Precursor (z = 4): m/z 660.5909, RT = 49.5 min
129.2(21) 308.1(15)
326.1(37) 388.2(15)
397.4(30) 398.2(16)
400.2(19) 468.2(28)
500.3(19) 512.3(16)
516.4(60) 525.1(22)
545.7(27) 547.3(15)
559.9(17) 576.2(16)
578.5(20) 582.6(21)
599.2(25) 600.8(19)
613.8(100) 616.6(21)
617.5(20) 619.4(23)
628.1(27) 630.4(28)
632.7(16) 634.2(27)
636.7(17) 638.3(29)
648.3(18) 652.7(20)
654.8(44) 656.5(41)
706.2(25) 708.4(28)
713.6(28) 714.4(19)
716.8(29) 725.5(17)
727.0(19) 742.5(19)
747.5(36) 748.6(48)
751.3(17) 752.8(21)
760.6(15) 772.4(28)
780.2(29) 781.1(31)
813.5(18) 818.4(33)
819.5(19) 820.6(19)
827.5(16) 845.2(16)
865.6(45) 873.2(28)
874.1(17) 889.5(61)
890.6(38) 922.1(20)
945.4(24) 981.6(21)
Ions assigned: 889.5 is y9 | 748.6 is y24 3+ | 890.6 is y9 isotope | 326.1 is b3 | 747.5 is y7 | 818.4 is y8 | 638.3 is b7 | 873.2 is y18 2+
Putative peptide: MGHAGAIISGGKGGAEDKIAAMEAAGIR (0.90)
Chemical formula: C110H187N35O36S2; Theoretical neutral mass: 2638.3319 Da; Cleavages seen: 7 of 27; Measured neutral mass: 2638.334 Da

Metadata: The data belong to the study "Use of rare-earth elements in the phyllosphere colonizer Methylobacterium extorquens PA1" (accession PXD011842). Derived from Methylorubrum extorquens PA1. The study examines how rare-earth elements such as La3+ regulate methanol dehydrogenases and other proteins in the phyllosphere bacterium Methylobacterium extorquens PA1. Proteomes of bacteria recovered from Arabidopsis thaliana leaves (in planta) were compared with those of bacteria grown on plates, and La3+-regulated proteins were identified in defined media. Sample details: strain: PA1; material: bacterial cells. The protease here was trypsin. The measurements used Orbitrap Fusion as the mass spectrometer and HCD for fragmentation. The fragment scans are low resolution (about ±0.5 m/z).